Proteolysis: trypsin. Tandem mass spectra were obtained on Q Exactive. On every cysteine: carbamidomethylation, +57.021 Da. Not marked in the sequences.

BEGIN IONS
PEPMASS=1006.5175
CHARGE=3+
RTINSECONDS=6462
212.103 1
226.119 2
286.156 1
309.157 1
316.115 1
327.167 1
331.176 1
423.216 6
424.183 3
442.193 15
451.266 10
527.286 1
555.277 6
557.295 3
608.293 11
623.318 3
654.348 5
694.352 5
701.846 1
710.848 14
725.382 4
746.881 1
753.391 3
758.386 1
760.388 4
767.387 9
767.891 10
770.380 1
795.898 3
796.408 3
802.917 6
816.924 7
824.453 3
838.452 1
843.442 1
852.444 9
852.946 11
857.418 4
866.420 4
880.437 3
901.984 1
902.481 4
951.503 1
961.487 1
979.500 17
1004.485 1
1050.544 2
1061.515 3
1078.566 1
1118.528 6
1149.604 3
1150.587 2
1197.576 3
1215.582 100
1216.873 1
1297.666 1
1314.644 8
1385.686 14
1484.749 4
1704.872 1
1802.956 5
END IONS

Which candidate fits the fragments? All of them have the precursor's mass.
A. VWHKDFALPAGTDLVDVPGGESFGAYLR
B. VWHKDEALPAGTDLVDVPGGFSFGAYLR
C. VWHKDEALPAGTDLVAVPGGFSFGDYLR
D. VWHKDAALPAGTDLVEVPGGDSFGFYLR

Answer: C
The matched b and y ions number 3 for A, 10 for B, 22 for C and 12 for D.

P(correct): 0.90
Fragment assignments: 1215.582 is y11; 979.500 is b8; 442.193 is int(PAGTD); 1385.686 is y13; 710.848 is b13^2+; 608.293 is y11^2+; 852.946 is b16^2+ M+1; 767.891 is b14^2+ M+1; 451.266 is y3; 852.444 is b16^2+; 767.387 is b14^2+; 1314.644 is y12; 816.924 is b15^2+; 1118.528 is y10; 423.216 is b3; 555.277 is int(PAGTDL); 1802.956 is b17; 857.418 is y7; 1484.749 is y14; 866.420 is b7; 1061.515 is y9; 623.318 is y5; 1197.576 is y11-H2O; 226.119 is int(PAG); 770.380 is y6; 701.846 is b13-H2O^2+; 212.103 is int(PGG); 951.503 is a8; 843.442 is b16-H2O^2+; 901.984 is b17^2+; 286.156 is b2; 758.386 is b14-H2O^2+; 961.487 is b8-H2O; 316.115 is int(DEA); 1004.485 is y8; 327.167 is int(PAGT)